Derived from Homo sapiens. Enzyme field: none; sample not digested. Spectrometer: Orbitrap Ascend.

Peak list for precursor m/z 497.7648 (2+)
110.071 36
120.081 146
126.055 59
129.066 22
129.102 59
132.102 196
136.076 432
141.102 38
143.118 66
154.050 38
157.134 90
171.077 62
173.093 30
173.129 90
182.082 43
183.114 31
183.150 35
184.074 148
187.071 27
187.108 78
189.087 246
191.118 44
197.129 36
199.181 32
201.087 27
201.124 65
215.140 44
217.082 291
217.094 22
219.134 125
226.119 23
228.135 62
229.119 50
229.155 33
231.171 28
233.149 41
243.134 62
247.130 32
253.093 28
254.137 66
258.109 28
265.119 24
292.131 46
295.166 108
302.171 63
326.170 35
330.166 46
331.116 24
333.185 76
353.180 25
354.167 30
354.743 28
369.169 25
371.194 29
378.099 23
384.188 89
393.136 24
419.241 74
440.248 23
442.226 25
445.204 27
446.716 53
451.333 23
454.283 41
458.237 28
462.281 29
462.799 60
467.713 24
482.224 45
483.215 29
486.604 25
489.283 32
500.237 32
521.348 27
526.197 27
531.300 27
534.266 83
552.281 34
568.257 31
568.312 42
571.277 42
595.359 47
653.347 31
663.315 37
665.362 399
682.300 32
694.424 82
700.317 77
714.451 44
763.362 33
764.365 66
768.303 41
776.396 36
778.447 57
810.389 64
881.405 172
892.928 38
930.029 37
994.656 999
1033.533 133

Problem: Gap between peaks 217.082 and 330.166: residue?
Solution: The residue mass of leucine or isoleucine (L/I) is 113.084, which matches the gap of 113.084.

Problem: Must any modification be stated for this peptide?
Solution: The answer is no.

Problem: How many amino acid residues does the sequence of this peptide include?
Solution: Number of residues: 9.

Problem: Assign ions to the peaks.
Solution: {"imm. H": 110.07, "y1+": 132.10, "a2+": 189.09, "b2+": 217.08, "y2-H2O+": 229.12, "y2+": 247.13, "a3+": 302.17, "b3+": 330.17, "y6++": 333.19, "y3+": 384.19, "internal PAIH": 419.24, "internal PAIHD": 534.27, "y5+": 568.31, "y6+": 665.36, "y7+": 778.45}

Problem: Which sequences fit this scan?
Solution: SELPAIHDL, confident

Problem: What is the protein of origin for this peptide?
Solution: FYVE, RhoGEF and PH domain-containing protein 5 (FGD5, Q6ZNL6), residues 947 to 955.

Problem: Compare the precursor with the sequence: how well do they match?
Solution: Calculated m/z: 497.7638; error: +1.9 ppm.